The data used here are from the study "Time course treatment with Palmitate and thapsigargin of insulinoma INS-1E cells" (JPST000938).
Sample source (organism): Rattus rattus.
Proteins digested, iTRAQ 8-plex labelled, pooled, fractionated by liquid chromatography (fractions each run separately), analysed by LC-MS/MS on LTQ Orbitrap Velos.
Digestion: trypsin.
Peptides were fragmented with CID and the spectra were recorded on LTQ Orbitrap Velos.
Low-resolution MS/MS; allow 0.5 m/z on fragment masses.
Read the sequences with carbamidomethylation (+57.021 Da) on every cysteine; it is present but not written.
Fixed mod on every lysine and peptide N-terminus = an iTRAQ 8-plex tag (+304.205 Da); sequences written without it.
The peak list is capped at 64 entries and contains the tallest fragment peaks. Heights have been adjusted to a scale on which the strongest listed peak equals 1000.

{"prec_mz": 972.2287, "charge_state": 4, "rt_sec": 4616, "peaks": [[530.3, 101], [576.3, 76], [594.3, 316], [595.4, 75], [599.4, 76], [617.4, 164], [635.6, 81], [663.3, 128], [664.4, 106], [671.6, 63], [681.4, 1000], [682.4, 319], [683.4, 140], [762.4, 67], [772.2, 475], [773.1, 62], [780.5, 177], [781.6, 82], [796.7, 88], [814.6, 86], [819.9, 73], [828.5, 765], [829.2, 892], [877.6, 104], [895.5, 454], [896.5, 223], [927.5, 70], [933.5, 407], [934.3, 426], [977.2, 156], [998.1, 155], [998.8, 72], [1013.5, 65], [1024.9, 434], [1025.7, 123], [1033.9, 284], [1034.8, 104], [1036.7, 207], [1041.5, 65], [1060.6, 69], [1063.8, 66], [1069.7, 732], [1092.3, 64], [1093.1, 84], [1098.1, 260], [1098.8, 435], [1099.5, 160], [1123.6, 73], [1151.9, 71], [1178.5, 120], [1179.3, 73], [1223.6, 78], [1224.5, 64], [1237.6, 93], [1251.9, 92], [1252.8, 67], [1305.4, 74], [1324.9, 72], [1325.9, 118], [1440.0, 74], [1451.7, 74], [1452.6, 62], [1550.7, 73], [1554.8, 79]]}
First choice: KLM(+15.99)SANASDLPLSIECFMNDIDVSGTM(+31.99)NR
Confidence: very low, 30%
Measured neutral mass: 3884.886 Da
Peak identities: {"635.6": "b(6)++", "772.2": "b(9)++", "828.5": "b(10)++", "933.5": "b(12)++", "977.2": "b(13)++", "1033.9": "b(14)++", "1098.1": "b(15)++", "1178.5": "b(16)++", "1251.9": "b(17)++"}